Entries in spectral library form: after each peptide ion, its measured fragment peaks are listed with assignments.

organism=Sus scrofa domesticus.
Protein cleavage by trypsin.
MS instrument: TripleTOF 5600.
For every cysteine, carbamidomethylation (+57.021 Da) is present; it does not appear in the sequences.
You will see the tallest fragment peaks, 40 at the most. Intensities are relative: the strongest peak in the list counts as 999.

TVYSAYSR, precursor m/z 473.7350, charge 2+
128.106	11	?
136.074	30	imm(Y)
173.127	170	a2
201.123	77	b2
223.107	15	internal-YS-CO
251.100	17	internal-YS
364.188	18	b3
373.678	33	y6^2
408.187	14	y3-NH3
425.219	25	y3
444.872	18	?
464.728	13	prec-H2O^2
496.248	54	y4
583.282	197	y5
592.298	13	?
598.273	32	?
600.228	17	?
666.798	15	?
728.342	22	y6-H2O
729.276	15	?
746.344	999	y6
845.423	13	y7
Confidence: 0.99

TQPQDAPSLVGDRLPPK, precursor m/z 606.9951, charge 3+
110.072	106	?
115.090	53	?
119.079	106	?
129.101	53	y1-H2O
136.071	53	?
195.075	71	?
199.180	71	?
207.033	71	?
221.087	141	?
225.097	106	?
226.114	71	?
230.113	262	b2
244.173	88	?
276.105	53	?
281.047	89	?
323.202	53	?
341.144	106	internal-PQD
341.216	121	y3
384.196	54	?
412.176	71	?
481.259	53	?
530.632	245	?
530.958	192	?
553.297	53	?
571.293	71	?
625.374	54	y12^2
725.422	71	y6
758.372	61	?
765.340	71	?
782.458	141	y7
810.486	88	?
820.866	71	?
859.446	106	?
881.504	124	y8
956.492	194	?
1178.686	254	y11
1249.650	95	?
1364.754	124	y13
1365.734	106	?
1589.865	999	y15
Confidence: 0.99